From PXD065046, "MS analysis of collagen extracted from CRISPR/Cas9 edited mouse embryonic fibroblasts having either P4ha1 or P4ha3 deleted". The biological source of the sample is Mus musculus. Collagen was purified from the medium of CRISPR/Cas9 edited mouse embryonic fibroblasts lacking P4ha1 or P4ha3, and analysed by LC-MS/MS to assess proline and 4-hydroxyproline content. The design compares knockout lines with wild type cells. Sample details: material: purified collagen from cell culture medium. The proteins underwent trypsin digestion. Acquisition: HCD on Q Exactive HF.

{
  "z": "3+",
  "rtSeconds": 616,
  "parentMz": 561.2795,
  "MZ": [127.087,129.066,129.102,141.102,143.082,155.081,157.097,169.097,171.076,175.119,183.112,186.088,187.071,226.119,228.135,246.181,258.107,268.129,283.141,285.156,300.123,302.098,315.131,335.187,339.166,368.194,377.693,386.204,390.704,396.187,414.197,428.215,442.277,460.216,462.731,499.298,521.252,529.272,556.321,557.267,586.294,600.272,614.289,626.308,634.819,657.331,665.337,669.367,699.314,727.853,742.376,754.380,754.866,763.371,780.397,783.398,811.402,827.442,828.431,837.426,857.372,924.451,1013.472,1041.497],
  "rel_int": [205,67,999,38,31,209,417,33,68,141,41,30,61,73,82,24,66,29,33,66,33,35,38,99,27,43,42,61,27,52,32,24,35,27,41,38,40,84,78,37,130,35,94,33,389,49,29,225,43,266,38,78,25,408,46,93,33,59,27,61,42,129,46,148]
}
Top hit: GVAGEP[Oxidation]GRDGTP[Oxidation]GGPGIR, probability 0.45
Measured neutral mass: 1680.817 Da
Ions assigned:
- a_2, 129.102
- b_2, 157.097
- y_16++, 763.371
- y_13++, 634.819
- y_15++, 727.853
- y_7, 669.367
- int(GP), 155.081
- int(GP-CO), 127.087
- y_1, 175.119
- y_10-H2O, 924.451
- y_7++, 335.187
- b_3, 228.135
- y_6, 556.321
- int(P[Oxidation]G), 171.076
- int(AG), 129.066
- b_4, 285.156
- int(AGE), 258.107
- a_5, 386.204
- int(GE), 187.071
- y_9, 827.442
- b_5-H2O, 396.187
- b_11, 1013.472
- y_10-H2O++, 462.731
- y_5, 499.298
- y_4, 442.277
- int(P[Oxidation]GRDGT), 600.272
- int(GEP[Oxidation]), 300.123
- y_13-NH3++, 626.308
- b_5, 414.197
- int(P[Oxidation]G-CO), 143.082